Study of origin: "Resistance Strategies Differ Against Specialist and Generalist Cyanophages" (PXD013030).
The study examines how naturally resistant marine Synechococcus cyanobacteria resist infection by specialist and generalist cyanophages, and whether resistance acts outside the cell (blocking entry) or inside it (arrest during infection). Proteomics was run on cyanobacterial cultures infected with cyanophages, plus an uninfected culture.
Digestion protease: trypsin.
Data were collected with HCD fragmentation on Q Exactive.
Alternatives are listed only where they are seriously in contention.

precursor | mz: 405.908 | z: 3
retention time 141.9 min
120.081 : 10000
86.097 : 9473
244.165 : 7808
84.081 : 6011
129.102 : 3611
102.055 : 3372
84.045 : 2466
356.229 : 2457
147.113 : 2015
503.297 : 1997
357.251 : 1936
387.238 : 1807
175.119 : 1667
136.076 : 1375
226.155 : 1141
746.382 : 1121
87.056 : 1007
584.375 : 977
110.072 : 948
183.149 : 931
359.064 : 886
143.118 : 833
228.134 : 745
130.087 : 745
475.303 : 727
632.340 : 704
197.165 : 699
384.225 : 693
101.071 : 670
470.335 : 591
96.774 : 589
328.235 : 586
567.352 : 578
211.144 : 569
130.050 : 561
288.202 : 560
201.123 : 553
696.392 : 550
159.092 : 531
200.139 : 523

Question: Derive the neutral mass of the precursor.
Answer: By the relation M = (m/z − 1.00728) × 3, M is 1214.702 Da.

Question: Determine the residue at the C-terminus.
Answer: That is lysine (K).

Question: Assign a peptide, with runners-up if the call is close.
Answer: {"KVGAFENLLPK": "99%"}

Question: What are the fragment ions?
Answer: 84.045 [imm(E-H2O)] | 84.081 [imm(K-NH3)] | 86.097 [imm(L/I)] | 87.056 [imm(N)] | 102.055 [imm(E)] | 120.081 [imm(F)] | 129.102 [y1-H2O+] | 130.087 [y1-NH3+] | 147.113 [y1+] | 200.139 [int NL-CO] | 211.144 [b2-NH3+] | 226.155 [y2-H2O+] | 228.134 [int NL] | 244.165 [y2+] | 328.235 [a4+] | 356.229 [b4+] | 357.251 [y3+] | 470.335 [y4+] | 475.303 [a5+] | 503.297 [b5+] | 567.352 [y5-NH3+] | 584.375 [y5+] | 632.340 [b6+] | 696.392 [y6-NH3+] | 746.382 [b7+]

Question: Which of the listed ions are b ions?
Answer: b4, b5, b6 and b7.

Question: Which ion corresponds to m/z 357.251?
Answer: Peak m/z 357.251 -> y3+: the last 3 residues (LPK), charge 1+.

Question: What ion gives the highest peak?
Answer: Assignment for m/z 120.081: imm(F), i.e. the immonium ion of phenylalanine.